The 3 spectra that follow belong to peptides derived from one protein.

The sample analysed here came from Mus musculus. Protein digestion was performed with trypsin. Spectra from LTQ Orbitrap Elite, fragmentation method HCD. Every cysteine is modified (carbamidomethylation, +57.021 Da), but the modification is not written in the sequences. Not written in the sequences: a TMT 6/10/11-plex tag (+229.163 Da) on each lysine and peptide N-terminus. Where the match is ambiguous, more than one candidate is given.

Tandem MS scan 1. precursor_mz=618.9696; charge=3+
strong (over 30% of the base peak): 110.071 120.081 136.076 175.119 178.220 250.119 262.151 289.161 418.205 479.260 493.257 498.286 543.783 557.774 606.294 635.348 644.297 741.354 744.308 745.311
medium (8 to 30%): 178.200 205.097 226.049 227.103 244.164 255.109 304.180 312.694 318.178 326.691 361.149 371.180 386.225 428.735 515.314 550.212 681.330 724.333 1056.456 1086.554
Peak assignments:
- 175.119: y1
- 289.161: y2
- 418.205: y3
- 644.297: y5
- 741.354: y6
- 371.180: y6²⁺
- 1056.456: y9
- 515.314: b2
- 326.691: b3²⁺
- 428.735: b5²⁺
- 493.257: b6²⁺
- 557.774: b7²⁺
- 724.333: y6-NH3
- 498.286: b2-NH3
- 635.348: b3-NH3
- 318.178: b3-NH3²⁺
- 205.097: int FG
- 227.103: int EP
- 110.071: immonium H
- 120.081: immonium F
What it could be:
* REHFGEEPPEENR | 0.99

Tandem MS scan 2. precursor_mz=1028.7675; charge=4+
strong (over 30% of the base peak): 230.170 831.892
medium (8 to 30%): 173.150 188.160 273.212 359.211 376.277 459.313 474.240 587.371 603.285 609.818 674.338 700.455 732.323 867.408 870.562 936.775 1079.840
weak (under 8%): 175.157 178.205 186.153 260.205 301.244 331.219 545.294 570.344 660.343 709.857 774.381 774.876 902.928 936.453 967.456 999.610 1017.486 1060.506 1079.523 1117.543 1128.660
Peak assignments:
- 376.277: y1
- 359.211: b1
- 474.240: b2
- 603.285: b3
- 732.323: b4
- 545.294: b5²⁺
- 609.818: b6²⁺
- 674.338: b7²⁺
- 709.857: b8²⁺
- 774.381: b9²⁺
- 831.892: b10²⁺
- 867.408: b11²⁺
- 902.928: b12²⁺
- 967.456: b13²⁺
- 936.453: b18³⁺
- 459.313: y2-CH4SO
- 587.371: y3-CH4SO
- 700.455: y4-CH4SO
- 870.562: y6-CH4SO
- 999.610: y7-CH4SO
- 331.219: a1
- 230.170: cleaved tag
- 774.876: b9²⁺ isotope
What it could be:
* EDEEKEEAEDAAEEEKEELEEGLLQM(ox)K | 0.99

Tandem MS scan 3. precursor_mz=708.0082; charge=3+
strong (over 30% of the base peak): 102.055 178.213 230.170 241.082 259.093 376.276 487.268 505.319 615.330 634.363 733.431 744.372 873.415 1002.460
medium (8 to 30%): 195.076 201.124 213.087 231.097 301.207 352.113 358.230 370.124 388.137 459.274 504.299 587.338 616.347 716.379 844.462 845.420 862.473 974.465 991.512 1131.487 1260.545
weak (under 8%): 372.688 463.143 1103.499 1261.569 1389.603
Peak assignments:
- 376.276: y1
- 505.319: y2
- 634.363: y3
- 733.431: y4
- 862.473: y5
- 991.512: y6
- 301.207: b1
- 358.230: b2
- 487.268: b3
- 615.330: b4
- 744.372: b5
- 873.415: b6
- 1002.460: b7
- 1260.545: b9
- 616.347: y3-H2O
- 844.462: y5-H2O
- 459.274: a3
- 587.338: a4
- 716.379: a5
- 845.420: a6
- 974.465: a7
- 231.097: int EE-CO
- 241.082: int EE-H2O
- 259.093: int EE
- 370.124: int EEE-H2O
- 388.137: int EEE
- 102.055: immonium E
- 230.170: cleaved tag
What it could be:
* AGEQEEEEEEVEEK | 0.99

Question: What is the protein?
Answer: Ryanodine receptor 1 (Ryr1, E9PZQ0).